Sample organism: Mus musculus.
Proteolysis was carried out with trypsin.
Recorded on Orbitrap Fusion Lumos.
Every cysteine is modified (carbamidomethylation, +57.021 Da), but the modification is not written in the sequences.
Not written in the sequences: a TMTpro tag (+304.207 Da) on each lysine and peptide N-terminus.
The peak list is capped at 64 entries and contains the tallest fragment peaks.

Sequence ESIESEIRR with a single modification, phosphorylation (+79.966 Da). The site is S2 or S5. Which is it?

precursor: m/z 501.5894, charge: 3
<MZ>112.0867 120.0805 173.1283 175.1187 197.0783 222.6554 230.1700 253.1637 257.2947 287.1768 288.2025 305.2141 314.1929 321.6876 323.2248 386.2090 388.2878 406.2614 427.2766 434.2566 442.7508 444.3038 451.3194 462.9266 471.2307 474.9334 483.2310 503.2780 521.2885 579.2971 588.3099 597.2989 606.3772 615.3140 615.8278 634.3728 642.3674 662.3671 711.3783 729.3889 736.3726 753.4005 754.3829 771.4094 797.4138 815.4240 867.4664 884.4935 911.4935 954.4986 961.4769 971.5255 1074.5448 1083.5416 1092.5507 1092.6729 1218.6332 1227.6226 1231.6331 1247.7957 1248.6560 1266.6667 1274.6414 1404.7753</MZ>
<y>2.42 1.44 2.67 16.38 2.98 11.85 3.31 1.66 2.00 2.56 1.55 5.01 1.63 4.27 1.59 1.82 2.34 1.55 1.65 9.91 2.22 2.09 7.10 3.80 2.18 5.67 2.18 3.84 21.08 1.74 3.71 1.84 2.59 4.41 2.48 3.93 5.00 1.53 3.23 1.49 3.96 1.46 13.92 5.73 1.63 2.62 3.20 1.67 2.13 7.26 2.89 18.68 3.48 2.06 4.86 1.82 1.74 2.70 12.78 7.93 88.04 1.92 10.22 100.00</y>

The ions b2 at 521.2885 and b3 at 634.3728 fit S5 and not S2. Answer: S5 (ESIES(ph)EIRR).

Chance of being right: 99%
Ions assigned: 175.1187 (y1), 444.3038 (y3), 222.6554 (y3^2), 287.1768 (y4^2), 434.2566 (b1), 521.2885 (b2), 634.3728 (b3), 314.1929 (y2-NH3), 427.2766 (y3-NH3), 642.3674 (y5-H3PO4), 321.6876 (y5-H3PO4^2), 771.4094 (y6-H3PO4), 386.2090 (y6-H3PO4^2), 884.4935 (y7-H3PO4), 442.7508 (y7-H3PO4^2), 483.2310 (y7-NH3^2), 971.5255 (y8-H3PO4), 503.2780 (b2-H2O), 961.4769 (b6-H3PO4), 406.2614 (a1), 606.3772 (a3), 112.0867 (immonium R-NH3), 305.2141 (whole tag)